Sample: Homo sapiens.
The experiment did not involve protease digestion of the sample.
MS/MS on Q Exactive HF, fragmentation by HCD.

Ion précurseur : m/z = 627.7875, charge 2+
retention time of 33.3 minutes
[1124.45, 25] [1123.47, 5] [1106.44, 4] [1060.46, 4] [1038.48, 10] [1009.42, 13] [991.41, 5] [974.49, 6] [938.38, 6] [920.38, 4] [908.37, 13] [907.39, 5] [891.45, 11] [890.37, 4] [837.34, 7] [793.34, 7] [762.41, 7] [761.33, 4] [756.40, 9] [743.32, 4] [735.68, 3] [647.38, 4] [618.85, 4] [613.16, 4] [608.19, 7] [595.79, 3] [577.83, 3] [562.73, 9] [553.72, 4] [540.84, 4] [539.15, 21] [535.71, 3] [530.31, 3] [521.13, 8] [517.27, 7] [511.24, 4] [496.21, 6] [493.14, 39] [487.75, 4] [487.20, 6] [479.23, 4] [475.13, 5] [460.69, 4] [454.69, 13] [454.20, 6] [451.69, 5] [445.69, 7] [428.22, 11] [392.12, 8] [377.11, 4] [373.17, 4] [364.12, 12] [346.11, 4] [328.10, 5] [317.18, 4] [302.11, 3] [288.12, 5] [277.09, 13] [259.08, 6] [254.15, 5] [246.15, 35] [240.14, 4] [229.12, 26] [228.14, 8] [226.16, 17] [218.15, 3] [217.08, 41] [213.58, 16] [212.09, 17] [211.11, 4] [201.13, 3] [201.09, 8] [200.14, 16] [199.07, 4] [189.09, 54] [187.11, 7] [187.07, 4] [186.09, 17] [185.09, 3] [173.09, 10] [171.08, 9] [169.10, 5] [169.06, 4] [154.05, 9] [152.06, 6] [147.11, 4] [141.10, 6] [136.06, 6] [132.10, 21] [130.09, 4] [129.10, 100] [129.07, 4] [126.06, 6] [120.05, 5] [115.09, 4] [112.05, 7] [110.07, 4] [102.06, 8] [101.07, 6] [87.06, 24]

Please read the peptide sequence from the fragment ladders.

The precursor's neutral mass is 1253.560 Da, given m/z 627.7875 and charge 2+.

Series: y; read from: C-terminus; start: water plus a proton (19.018):
y1 132.10: +113.08 = L/I
y2 246.15: +114.05 = N
y3 317.18: +71.03 = A
y? 647.38: +330.20 = an unassigned stretch
y? 762.41: +115.03 = D
y? 891.45: +129.04 = E
y? 1038.48: +147.03 = M(+15.99)
From the final y ion to the full peptide (MH+): 216.09 = a gap that could be C + L/I, or D + T, or E + S

b ions read from the N-terminal end; the starting point is a proton (1.007):
b2 217.08: +216.07 = a gap that could be D + T, or E + S
b3 364.12: +147.04 = M(+15.99)
b5 608.19: +244.07 = a gap that could be D + E, or M(+15.99) + P
b7 837.34: +229.15 = a gap that could be K + T
b8 938.38: +101.04 = T
b9 1009.42: +71.04 = A
b10 1123.47: +114.05 = N
From the last b ion to the whole peptide (MH+, less water): 113.09 = L/I

These steps get as far as [216.07 Da]M[Oxidation]ED[229.15 Da]TANL, leaving the gaps open. Mass does not tell L from I, so L stands for either.

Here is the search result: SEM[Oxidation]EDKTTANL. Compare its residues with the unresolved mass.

SE accounts for the 216.07 gap (calc. 216.075).
KT accounts for the 229.15 gap (calc. 229.143).
Peptide mass: 1253.545 Da (calculated).

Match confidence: 99%
Matched peaks: 87.06 -> immonium N | 102.06 -> immonium E | 132.10 -> y1 | 189.09 -> a2 | 199.07 -> b2-H2O | 217.08 -> b2 | 228.14 -> y2-H2O | 229.12 -> y2-NH3 | 246.15 -> y2 | 317.18 -> y3 | 346.11 -> b3-H2O | 364.12 -> b3 | 373.17 -> internal EDK | 392.12 -> internal M[Oxidation]ED | 460.69 -> b8-H2O++ | 496.21 -> b9-H2O++ | 511.24 -> y9-NH3++ | 553.72 -> b10-NH3++ | 595.79 -> precursor-CH4SO++ | 608.19 -> b5 | 647.38 -> y6 | 762.41 -> y7 | 837.34 -> b7 | 891.45 -> y8 | 920.38 -> b8-H2O | 938.38 -> b8 | 974.49 -> y9-CH4SO | 991.41 -> b9-H2O | 1009.42 -> b9 | 1038.48 -> y9 | 1106.44 -> b10-NH3 | 1123.47 -> b10